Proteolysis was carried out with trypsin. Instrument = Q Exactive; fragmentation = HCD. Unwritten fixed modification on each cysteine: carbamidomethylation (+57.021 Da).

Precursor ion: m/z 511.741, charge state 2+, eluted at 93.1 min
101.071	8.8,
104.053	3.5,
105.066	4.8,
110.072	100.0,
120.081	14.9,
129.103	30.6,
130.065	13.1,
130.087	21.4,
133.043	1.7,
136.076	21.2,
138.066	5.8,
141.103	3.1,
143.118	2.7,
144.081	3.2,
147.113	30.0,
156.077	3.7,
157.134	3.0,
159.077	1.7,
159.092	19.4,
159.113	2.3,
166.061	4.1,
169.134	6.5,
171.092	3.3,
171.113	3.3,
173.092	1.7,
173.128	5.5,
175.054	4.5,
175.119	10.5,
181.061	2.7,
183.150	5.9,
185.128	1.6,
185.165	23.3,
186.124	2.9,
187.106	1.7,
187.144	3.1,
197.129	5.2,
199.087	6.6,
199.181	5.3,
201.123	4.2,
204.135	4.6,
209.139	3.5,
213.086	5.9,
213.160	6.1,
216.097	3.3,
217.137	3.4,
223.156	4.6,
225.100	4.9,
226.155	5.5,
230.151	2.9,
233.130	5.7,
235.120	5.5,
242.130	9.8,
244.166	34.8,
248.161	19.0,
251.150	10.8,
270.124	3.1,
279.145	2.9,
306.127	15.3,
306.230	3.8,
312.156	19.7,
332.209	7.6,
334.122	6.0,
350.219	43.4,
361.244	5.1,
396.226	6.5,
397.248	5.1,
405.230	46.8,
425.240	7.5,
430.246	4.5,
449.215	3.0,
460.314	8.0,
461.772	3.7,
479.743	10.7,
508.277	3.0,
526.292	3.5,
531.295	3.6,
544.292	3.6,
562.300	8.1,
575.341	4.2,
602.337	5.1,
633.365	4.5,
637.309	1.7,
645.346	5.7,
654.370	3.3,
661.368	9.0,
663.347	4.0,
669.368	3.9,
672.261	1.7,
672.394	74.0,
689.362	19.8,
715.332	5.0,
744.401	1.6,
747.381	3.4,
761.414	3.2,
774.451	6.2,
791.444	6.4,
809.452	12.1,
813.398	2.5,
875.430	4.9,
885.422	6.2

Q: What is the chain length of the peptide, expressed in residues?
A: 8 amino acid residues.

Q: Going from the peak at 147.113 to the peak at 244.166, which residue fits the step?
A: Gap: 97.053 | Match: proline (P) | Residue mass: 97.053

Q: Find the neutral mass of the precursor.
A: The m/z less the proton mass (1.00728), all multiplied by 2, is 1021.467 Da.

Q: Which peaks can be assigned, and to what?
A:
- 147.11: y1 +K
- 244.17: y2 +P
- 430.25: y3 +W
- 531.30: y4 +T
- 602.34: y5 +A
- 689.36: y6 +S
- 334.12: b2 +M[Oxidation]W
- 129.10: y1-H2O
- 130.09: y1-NH3
- 226.16: y2-H2O
- 270.12: b2-CH4SO
- 306.13: a2
- 479.74: p-CH4SO(2+)
- 104.05: immonium M
- 159.09: immonium W

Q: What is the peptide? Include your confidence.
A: M[Oxidation]WSATWPK
Match confidence: very strong, 99%